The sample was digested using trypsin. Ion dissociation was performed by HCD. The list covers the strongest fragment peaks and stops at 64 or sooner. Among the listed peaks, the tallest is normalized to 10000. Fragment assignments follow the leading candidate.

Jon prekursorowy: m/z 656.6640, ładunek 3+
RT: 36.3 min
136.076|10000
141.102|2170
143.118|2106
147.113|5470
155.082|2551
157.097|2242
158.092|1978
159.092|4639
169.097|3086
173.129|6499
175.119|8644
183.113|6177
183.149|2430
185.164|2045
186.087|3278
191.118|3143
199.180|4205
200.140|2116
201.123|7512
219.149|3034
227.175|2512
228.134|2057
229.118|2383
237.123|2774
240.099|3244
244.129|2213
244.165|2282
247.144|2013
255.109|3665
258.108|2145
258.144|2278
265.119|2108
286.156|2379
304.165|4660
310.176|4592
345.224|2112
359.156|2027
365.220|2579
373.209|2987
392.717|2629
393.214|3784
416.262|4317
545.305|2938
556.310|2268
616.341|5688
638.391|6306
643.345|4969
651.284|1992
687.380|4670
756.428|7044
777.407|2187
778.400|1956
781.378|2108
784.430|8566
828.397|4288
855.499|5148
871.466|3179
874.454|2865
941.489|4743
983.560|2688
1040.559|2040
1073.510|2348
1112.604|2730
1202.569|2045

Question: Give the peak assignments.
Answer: 175.119 (y1), 345.224 (y3), 416.262 (y4), 545.305 (y5), 616.341 (y6), 687.380 (y7), 784.430 (y8), 392.717 (y8++), 871.466 (y9), 1073.510 (y11), 1202.569 (y12), 157.097 (b2), 304.165 (b3), 158.092 (y1-NH3), 286.156 (b3-H2O), 240.099 (internal-EAG-H2O), 258.108 (internal-EAG), 136.076 (imm Y)

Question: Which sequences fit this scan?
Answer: GVFVTYVESDSPAAEAGLR
Match confidence: confident
Competing matches: none in contention
Further peaks fit a co-eluting peptide: VTEQVLSFVYK [z=2] - 147.113 (y1), 201.123 (b2), 310.176 (y2), 556.310 (y4), 643.345 (y5), 756.428 (y6), 855.499 (y7), 983.560 (y8), 1112.604 (y9)